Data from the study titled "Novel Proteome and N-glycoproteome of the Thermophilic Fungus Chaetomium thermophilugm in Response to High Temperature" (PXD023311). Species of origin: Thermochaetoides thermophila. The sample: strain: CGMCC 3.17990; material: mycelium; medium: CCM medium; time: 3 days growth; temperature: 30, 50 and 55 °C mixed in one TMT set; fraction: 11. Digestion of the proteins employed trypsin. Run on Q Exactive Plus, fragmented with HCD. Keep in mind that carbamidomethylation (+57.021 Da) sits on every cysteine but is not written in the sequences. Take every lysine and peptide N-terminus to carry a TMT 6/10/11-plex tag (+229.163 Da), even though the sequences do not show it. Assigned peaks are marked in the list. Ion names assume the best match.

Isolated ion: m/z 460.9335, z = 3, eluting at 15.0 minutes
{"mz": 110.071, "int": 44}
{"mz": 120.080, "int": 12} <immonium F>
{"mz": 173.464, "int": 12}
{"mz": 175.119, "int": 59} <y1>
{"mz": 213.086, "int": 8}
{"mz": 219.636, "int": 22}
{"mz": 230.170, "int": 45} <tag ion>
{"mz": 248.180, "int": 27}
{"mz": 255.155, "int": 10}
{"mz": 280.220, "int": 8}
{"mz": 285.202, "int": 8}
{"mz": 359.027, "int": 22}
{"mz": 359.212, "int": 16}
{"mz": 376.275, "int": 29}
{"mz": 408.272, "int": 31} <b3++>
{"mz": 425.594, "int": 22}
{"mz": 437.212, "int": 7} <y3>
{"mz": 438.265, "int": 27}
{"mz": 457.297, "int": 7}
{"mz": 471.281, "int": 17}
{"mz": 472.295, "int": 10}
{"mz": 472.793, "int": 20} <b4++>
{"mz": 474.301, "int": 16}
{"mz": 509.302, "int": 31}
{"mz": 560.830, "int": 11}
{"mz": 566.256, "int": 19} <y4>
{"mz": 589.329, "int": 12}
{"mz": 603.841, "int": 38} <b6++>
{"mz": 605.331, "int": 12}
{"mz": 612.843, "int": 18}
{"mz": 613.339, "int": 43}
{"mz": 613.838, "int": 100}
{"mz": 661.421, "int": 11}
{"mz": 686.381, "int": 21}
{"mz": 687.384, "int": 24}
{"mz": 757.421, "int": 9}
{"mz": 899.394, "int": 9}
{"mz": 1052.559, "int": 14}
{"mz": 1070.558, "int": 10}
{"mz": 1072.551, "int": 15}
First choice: KIDEFDR (less likely); or KLDEFDR (less likely); or LKDEFDR (less likely)
Precursor neutral mass: 1379.779 Da